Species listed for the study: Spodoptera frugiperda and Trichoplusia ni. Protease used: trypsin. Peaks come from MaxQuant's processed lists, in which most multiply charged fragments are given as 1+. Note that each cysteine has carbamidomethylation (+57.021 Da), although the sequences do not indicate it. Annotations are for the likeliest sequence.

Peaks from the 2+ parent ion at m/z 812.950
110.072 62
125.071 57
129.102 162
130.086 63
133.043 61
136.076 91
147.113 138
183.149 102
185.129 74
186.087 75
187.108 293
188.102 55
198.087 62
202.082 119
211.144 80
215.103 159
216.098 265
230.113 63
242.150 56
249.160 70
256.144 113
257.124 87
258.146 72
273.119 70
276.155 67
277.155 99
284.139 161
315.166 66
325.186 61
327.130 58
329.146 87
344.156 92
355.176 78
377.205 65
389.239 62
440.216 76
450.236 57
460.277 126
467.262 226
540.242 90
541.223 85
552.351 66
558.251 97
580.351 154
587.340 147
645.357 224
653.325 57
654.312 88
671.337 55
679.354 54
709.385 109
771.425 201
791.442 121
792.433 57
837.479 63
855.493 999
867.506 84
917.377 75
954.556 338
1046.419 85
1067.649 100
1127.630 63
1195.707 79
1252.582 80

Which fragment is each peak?
y1 +K 147.11
y2 +E 276.16
y3 +I 389.24
y4 +A 460.28
y6 +GQ 645.36
y8 +PI 855.49
y9 +V 954.56
y10 +L 1067.65
y12 +GA 1195.71
b2 +DV 215.10
b3 +N 329.15
b6 +TGA 558.25
b7 +L 671.34
y1-H2O 129.10
y1-NH3 130.09
y2-H2O 258.15
y8-H2O 837.48
b6-H2O 540.24
b6-NH3 541.22
b7-H2O 653.33
b7-NH3 654.31
a2 187.11
internal PI-CO 183.15
internal AL 185.13
internal GQ 186.09
internal NT-CO 188.10
internal NT-H2O 198.09
internal PI 211.14
internal NT 216.10
internal TGA 230.11
internal GAL 242.15
internal GQA 257.12
internal NTG 273.12
internal VNT 315.17
internal NTGA 344.16
internal PIGQA 467.26

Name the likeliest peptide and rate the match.
DVNTGALVPIGQAIEK
Confidence: very strong, 99%

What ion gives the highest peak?
The ion y8 gives the peak at m/z 855.493; it corresponds to the last 8 residues (PIGQAIEK), charge 1+.

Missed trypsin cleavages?
Missed cleavages: none.